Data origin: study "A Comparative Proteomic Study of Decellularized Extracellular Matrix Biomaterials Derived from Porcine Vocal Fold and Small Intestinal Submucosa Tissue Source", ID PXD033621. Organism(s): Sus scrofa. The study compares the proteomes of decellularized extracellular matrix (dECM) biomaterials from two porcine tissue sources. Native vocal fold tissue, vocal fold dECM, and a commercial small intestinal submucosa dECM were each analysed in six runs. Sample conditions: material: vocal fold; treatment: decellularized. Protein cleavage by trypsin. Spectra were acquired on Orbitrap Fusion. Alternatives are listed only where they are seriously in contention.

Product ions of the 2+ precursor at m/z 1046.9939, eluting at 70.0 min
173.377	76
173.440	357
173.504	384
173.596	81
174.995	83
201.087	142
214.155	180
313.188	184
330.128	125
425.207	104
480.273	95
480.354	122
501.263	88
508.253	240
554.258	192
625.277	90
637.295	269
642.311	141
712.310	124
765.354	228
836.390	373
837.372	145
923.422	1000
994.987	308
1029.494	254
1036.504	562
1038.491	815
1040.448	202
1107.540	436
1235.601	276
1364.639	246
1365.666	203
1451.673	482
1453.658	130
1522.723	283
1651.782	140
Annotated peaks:
- y4, 508.25
- y5, 637.30
- y6, 765.35
- y7, 836.39
- y8, 923.42
- y9, 1036.50
- y10, 1107.54
- y11, 1235.60
- y12, 1364.64
- y13, 1451.67
- y14, 1522.72
- y15, 1651.78
- b3, 313.19
- b6, 642.31
- b4-NH3, 425.21
- b6-NH3, 625.28
- b7-NH3, 712.31
- b10-NH3, 1040.45
- a2, 214.16
- p-NH3²⁺, 1038.49
- int. AE, 201.09
- int. AEE, 330.13
What it could be: {"QLAEEASEQALSAQEGFER": 0.99}
Calculated monoisotopic mass: 2091.9709 Da
Precursor mass error: +1.1 ppm
Matched intensity: 73%
Bonds covered: 13 of 18
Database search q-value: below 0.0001
Observed mass: 2091.973 Da